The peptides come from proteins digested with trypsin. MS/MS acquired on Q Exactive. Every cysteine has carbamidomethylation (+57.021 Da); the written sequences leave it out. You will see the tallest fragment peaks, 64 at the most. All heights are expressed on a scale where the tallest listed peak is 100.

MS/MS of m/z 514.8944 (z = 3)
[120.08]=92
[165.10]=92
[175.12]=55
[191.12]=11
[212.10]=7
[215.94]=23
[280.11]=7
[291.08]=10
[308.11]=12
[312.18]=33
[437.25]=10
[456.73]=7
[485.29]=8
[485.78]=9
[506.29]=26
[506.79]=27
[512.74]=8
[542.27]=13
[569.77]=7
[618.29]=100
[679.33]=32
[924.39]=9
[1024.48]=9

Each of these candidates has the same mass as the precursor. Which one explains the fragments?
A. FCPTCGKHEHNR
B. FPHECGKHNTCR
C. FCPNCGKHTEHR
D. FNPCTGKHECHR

C
Matched b and y ions per candidate: 4 for A, 1 for B, 9 for C and 4 for D.

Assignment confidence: secure, 99%
Assignments:
120.08	F immonium
175.12	y1
212.10	int PN
280.11	a2
308.11	b2
312.18	y2
512.74	y8++
542.27	y4
569.77	y9++
618.29	y10++
679.33	y5
1024.48	y8